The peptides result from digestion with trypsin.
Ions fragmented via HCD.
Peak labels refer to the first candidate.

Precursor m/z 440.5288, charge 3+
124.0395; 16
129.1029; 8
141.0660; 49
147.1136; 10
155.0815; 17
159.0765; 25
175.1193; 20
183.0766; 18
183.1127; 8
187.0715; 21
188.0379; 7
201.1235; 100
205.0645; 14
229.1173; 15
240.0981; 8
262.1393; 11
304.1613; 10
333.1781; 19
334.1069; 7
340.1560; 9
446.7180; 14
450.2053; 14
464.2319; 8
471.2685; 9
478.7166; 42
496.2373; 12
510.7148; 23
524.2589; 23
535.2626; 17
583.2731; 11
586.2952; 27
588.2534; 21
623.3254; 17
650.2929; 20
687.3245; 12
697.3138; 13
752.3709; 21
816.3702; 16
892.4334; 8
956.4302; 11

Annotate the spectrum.
mz,ion
478.7166,y8-CH4SO++
159.0765,a2
510.7148,y8++
524.2589,y4-CH4SO
588.2534,y4
187.0715,b2
752.3709,y6-CH4SO
175.1193,y1
623.3254,y5-CH4SO
816.3702,y6
687.3245,y5
956.4302,y8-CH4SO
304.1613,y2
334.1069,internal GM(ox)E

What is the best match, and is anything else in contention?
ADLGM(ox)EVM(ox)HER, 0.98

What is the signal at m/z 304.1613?
The signal at m/z 304.1613 corresponds to y2, namely the last 2 residues (ER), charge 1+.

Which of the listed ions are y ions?
y1, y2, y4, y5, y6 and y8.